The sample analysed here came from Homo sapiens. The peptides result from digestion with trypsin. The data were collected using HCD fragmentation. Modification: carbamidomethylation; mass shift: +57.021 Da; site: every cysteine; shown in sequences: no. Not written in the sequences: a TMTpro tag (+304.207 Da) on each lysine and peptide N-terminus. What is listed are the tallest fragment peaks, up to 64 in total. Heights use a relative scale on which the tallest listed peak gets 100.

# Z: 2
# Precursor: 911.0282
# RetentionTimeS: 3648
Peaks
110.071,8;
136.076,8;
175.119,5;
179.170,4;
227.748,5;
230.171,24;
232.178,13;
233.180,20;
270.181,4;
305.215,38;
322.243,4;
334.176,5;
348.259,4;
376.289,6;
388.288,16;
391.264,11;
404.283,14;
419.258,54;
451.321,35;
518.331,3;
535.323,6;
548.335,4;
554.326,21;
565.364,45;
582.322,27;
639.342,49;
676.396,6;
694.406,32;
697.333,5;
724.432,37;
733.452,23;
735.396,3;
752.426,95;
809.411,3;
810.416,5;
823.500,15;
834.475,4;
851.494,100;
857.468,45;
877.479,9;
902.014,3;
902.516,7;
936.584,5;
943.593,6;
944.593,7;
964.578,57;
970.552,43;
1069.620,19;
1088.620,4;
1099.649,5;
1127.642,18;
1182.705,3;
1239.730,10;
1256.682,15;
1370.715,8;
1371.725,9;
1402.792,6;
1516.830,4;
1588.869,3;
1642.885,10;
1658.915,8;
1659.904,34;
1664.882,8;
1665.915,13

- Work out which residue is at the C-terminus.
  K, lysine.

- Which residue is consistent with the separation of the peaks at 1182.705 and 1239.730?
  The spacing of 57.025 matches glycine (G), whose residue mass is 57.021.

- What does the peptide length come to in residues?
  10 residues long.

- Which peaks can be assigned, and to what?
  y_1 (451.32) | y_2 (565.36) | y_3 (694.41) | y_4 (857.47) | y_5 (970.55) | y_6 (1069.62) | y_7 (1182.71) | y_8 (1239.73) | y_9 (1402.79) | b_1 (419.26) | b_2 (582.32) | b_3 (639.34) | b_4 (752.43) | b_5 (851.49) | b_6 (964.58) | b_7 (1127.64) | b_8 (1256.68) | b_9 (1370.72) | y_2-NH3 (548.34) | y_3-H2O (676.40) | b_4-NH3 (735.40) | b_5-NH3 (834.48) | a_1 (391.26) | a_2 (554.33) | a_4 (724.43) | a_5 (823.50) | a_6 (936.58) | a_7 (1099.65) | precursor-H2O++ (902.01) | precursor-NH3++ (902.52) | int(GLV) (270.18) | int(YGL) (334.18) | imm Y (136.08) | whole tag (305.22) | b_9 M+1 (1371.73)

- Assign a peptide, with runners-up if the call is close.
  {"NYGLVLYENK": "firm"}

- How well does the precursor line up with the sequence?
  theoretical_mz=911.0237; error=+4.9 ppm.

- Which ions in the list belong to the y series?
  y1, y2, y3, y4, y5, y6, y7, y8 and y9.